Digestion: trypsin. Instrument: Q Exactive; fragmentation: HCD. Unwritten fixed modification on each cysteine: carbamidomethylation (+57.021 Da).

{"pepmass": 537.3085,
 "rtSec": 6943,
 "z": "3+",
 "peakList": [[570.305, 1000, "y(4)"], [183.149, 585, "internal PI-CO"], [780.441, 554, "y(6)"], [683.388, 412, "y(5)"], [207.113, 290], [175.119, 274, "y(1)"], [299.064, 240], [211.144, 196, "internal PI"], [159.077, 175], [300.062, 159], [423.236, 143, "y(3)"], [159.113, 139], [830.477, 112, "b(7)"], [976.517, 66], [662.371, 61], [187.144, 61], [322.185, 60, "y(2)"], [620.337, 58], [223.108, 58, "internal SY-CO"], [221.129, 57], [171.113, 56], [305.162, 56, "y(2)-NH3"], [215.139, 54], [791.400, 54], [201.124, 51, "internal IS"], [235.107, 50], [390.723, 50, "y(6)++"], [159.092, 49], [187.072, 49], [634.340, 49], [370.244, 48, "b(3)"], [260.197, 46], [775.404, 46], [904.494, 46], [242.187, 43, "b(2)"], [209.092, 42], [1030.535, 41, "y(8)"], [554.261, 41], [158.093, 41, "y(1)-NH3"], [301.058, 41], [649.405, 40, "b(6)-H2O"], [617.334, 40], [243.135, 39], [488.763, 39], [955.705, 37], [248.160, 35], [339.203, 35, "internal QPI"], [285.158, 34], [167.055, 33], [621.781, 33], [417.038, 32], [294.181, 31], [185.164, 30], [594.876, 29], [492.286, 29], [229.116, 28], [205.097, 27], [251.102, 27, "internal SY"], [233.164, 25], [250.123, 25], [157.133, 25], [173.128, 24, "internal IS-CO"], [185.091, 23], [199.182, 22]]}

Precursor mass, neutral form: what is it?
It comes to 1608.904 Da, via (m/z − 1.00728) × 3.

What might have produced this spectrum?
  IKQPISYPIFTFR, 0.99

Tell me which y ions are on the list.
y1, y2, y3, y4, y5, y6 and y8.

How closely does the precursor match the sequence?
Calc. m/z 537.3082, error +0.5 ppm.

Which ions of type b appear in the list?
b2, b3 and b7.

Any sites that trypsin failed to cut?
Number missed: 1, directly after K2.